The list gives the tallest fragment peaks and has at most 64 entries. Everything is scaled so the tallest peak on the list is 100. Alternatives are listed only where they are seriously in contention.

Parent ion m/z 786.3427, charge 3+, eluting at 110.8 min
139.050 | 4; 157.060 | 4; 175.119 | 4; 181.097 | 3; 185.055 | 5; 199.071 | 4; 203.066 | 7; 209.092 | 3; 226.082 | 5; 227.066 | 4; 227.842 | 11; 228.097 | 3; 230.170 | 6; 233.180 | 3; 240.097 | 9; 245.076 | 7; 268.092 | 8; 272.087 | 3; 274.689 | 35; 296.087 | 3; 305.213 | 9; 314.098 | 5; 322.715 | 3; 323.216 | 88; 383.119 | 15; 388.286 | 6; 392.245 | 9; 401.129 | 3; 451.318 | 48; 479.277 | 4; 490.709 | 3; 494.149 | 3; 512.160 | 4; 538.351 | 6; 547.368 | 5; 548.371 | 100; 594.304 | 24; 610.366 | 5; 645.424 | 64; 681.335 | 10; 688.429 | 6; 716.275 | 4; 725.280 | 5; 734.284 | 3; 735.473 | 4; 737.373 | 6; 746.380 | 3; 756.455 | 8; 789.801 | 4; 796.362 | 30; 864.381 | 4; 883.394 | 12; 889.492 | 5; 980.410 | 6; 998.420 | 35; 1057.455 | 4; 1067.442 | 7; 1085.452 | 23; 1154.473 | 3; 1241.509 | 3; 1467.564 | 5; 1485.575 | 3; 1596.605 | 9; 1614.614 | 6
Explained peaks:
| m/z | ion |
|---|---|
| 548.37 | y2 |
| 323.22 | y3++ |
| 645.42 | y3 |
| 451.32 | y1 |
| 274.69 | y2++ |
| 998.42 | b7 |
| 796.36 | b5 |
| 594.30 | b3 |
| 1085.45 | b8 |
| 883.39 | b6 |
| 681.34 | b4 |
| 305.21 | tag ion |
| 392.25 | b1 |
| 756.46 | y4-H2O |
| 1067.44 | b8-H2O |
| 245.08 | ED internal |
| 203.07 | SD internal |
| 1614.61 | b13-H3PO4 |
| 980.41 | b7-H2O |
| 185.06 | SD-H2O internal |
| 889.49 | y5 |
| 227.07 | ED-H2O internal |
| 479.28 | b2 |
| 1057.46 | a8 |
| 1154.47 | b9-H2O |
| 1241.51 | b10-H3PO4 |
| 1485.58 | b12-H3PO4 |
Proposed sequence: [TMTpro]-SSDSDSDSSS[Phospho]EDEPPK[TMTpro] (confidence 0.60); or [TMTpro]-SSDSDSDSS[Phospho]SEDEPPK[TMTpro] (confidence 0.35)
The fragments leave the site open.
From protein: Nucleolar and coiled-body phosphoprotein 1 (NOLC1, Q14978); Taxon: Homo sapiens; Precursor neutral mass: 2356.006 Da

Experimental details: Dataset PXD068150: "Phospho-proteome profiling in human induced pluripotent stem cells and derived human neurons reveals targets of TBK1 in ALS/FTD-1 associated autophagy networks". The sample comes from Homo sapiens. Conditions of this sample: method: TMTpro 18-plex, Orbitrap HCD MS2. The digesting enzyme was trypsin. Frag. method: HCD.